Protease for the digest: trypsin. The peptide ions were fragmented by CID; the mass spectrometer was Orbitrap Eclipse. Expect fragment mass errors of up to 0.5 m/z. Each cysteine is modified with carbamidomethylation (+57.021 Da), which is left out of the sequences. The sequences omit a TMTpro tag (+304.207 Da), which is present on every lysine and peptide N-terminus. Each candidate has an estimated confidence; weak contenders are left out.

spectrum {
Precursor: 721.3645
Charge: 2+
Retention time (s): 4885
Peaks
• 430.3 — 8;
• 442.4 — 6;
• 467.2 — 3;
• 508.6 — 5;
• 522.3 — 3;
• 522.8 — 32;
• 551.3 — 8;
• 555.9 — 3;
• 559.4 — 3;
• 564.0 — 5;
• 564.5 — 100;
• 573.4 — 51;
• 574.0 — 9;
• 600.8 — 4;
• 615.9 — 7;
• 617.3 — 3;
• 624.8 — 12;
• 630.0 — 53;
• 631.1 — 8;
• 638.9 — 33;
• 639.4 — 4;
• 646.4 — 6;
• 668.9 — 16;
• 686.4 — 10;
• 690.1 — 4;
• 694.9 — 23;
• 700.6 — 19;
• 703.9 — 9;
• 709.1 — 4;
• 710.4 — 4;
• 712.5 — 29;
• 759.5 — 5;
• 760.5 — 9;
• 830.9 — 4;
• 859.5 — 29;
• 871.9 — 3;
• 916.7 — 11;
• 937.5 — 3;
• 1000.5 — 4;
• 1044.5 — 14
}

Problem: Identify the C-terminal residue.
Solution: That is phenylalanine (F).

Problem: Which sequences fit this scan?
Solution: HGFNVGQTMF - 99%

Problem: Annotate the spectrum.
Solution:
b5^2 430.3
b1 442.4
b7^2 522.8
b8^2 573.4
b9^2 638.9
b3 646.4
parent-H2O^2 712.5
b4 760.5
b5 859.5
b6 916.7
y9 1000.5
b7 1044.5